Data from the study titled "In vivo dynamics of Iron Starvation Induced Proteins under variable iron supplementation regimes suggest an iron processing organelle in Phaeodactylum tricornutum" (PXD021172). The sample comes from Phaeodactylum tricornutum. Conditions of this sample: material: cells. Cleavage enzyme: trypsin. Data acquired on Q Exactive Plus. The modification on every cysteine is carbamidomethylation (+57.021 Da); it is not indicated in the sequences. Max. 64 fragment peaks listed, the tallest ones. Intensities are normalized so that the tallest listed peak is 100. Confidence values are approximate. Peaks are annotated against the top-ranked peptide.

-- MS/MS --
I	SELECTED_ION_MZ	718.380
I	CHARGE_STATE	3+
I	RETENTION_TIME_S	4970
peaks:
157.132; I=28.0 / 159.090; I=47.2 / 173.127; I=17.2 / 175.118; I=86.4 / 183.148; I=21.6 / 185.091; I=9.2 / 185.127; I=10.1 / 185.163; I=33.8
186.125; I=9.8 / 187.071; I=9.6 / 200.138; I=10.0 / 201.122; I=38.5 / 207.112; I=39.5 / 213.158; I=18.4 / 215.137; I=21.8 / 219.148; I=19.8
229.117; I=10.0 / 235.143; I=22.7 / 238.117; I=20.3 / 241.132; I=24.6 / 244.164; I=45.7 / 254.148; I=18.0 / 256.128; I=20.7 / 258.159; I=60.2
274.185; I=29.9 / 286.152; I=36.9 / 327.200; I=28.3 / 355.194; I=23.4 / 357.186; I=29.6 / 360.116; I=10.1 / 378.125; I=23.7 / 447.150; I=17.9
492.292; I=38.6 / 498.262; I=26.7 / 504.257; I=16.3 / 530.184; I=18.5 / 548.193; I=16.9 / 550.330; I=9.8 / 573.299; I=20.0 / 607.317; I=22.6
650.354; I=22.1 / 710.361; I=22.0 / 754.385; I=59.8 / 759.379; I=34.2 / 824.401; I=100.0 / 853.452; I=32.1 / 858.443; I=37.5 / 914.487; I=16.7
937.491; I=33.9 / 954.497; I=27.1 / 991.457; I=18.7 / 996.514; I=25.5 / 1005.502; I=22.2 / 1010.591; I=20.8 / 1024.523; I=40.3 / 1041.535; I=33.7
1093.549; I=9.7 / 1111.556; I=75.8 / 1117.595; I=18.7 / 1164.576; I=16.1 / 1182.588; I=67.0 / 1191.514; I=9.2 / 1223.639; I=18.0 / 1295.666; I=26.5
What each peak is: 175.12 y1 +R | 274.19 y2 +V | 550.33 y4 +YI | 710.36 y5 +C | 824.40 y6 +N | 937.49 y7 +L | 1024.52 y8 +S | 1111.56 y9 +S | 1182.59 y10 +A | 1295.67 y11 +I | 286.15 b2 +WV | 357.19 b3 +A | 504.26 b4 +F | 759.38 b7 +PSA | 858.44 b8 +V | 1093.55 y9-H2O | 1164.58 y10-H2O | 258.16 a2 | 157.13 int(IA-CO) | 173.13 int(SL-CO) | 185.09 int(PS) | 185.13 int(IA) | 185.16 int(VI-CO) | 201.12 int(SL) | 213.16 int(VI) | 238.12 int(PSA-H2O) | 256.13 int(PSA) | 355.19 int(PSAV) | 159.09 Imm-W
Best hit: WVAFPSAVIASSLNCYIVR, probability 99%
Modified residues: only the fixed ones; Monoisotopic mass: 2152.1139 Da; Explained intensity: 55%; Backbone bonds with an ion: 14 of 18; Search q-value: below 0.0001; From protein: Sidoreflexin (PTTT1_LOCUS8710, A0A8J9SXF3); Organism: Phaeodactylum tricornutum